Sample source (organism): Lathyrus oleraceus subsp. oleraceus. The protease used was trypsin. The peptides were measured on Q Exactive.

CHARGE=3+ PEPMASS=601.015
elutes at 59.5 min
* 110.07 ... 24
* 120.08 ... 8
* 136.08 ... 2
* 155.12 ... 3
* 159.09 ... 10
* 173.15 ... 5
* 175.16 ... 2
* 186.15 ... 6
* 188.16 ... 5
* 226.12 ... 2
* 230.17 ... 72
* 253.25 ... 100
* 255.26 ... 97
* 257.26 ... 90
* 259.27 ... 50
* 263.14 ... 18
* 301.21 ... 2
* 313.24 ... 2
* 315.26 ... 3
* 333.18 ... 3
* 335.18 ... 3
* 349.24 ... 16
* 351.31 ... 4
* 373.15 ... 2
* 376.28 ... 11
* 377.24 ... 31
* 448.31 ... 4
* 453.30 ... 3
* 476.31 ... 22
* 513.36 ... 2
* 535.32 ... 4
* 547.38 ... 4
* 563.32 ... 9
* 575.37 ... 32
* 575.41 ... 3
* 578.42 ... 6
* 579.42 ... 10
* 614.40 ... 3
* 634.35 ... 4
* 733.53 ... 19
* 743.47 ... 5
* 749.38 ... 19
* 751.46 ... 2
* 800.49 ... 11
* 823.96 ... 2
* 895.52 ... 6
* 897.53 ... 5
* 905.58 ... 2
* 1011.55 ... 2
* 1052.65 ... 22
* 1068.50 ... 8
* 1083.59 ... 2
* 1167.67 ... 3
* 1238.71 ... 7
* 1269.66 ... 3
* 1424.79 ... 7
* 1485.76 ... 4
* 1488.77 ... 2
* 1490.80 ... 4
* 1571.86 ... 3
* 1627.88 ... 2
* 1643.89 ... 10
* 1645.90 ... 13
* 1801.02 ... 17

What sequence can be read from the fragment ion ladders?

Precursor: m/z 601.015; charge: 3+; neutral mass: 1800.023 Da.

y ladder, starting at 19.018 for water plus a proton, read from the C-terminus:
y1 376.28: +357.26 = K(+229.16)
y2 733.53: +357.25 = K(+229.16)
y4 905.58: +172.05 = possibly D + G
y5 1052.65: +147.07 = F
y6 1167.67: +115.02 = D
y7 1238.71: +71.04 = A
y8 1424.79: +186.08 = W
From the final y ion to the whole peptide (MH+): 376.24 = F with the terminal +229.16

The b series is read from the N-terminus and starts from a proton (1.007):
b1 377.24: +376.23 = F with the terminal +229.16
b2 563.32: +186.08 = W
b3 634.35: +71.03 = A
b4 749.38: +115.03 = D
b? 1068.50: +319.12 = unidentified residues
From the last b ion to the whole peptide (MH+ - H2O): 714.52 = maybe K(+229.16) + K(+229.16)

Sequence with mass gaps: [TMT6plex]-FWADF[172.05]K[TMT6plex]K[TMT6plex].

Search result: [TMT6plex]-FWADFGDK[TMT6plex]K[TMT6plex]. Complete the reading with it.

The gap of 172.05 is GD, calculated 172.048.
Whole peptide: calculated 1800.018 Da, measured 1800.023.

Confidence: almost certain, 99%
Annotated peaks: 120.08 = immonium F; 159.09 = immonium W; 230.17 = tag ion; 349.24 = a_1; 373.15 = internal WAD; 376.28 = y_1; 377.24 = b_1; 453.30 = y_4++; 535.32 = a_2; 563.32 = b_2; 634.35 = b_3; 733.53 = y_2; 749.38 = b_4; 905.58 = y_4; 1052.65 = y_5; 1068.50 = b_7; 1167.67 = y_6; 1238.71 = y_7; 1424.79 = y_8; 1801.02 = precursor